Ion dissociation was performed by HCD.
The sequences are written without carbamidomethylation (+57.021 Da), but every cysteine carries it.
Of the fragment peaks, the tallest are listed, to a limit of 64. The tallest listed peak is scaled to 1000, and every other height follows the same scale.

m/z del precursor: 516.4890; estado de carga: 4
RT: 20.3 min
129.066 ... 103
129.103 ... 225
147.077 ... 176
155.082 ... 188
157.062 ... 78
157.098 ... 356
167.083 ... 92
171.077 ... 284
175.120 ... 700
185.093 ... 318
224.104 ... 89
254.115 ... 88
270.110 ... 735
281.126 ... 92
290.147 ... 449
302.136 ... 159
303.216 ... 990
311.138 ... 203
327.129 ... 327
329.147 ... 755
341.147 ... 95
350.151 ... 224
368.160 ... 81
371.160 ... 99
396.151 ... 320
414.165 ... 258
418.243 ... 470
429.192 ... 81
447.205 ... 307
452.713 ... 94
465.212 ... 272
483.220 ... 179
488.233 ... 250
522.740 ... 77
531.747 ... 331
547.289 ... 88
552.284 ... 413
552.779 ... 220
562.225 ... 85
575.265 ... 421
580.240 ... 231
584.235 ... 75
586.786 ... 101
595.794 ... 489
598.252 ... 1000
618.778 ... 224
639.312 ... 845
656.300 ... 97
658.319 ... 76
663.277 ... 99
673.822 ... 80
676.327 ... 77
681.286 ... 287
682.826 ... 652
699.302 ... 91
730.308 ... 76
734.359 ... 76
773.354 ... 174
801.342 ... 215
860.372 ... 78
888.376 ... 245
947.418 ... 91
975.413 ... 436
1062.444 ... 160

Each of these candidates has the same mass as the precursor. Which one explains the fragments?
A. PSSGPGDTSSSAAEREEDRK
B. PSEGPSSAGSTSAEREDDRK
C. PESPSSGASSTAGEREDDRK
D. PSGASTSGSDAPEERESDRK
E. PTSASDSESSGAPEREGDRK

PSSGPGDTSSSAAEREEDRK, labeled A. b and y ions with a match: 13 for A, 4 for B, 2 for C, 3 for D and 3 for E.

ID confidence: very strong, 99%
Ions assigned:
| m/z | ion |
|---|---|
| 598.252 | b7 |
| 303.216 | y2 |
| 639.312 | y11(2+) |
| 329.147 | b4 |
| 270.110 | internal PGD |
| 682.826 | y12(2+) |
| 595.794 | y10(2+) |
| 418.243 | y3 |
| 552.284 | y9(2+) |
| 157.098 | a2 |
| 185.093 | b2 |
| 681.286 | b8-H2O |
| 465.212 | b6-H2O |
| 580.240 | b7-H2O |
| 129.103 | y1-H2O |
| 311.138 | b4-H2O |
| 155.082 | internal GP |
| 483.220 | b6 |
| 586.786 | y10-H2O(2+) |
| 371.160 | internal PGDT |
| 167.083 | b2-H2O |
| 699.302 | b8 |
| 254.115 | b3-H2O |
| 547.289 | y4 |
| 673.822 | y12-H2O(2+) |
| 676.327 | y5 |
| 658.319 | y5-H2O |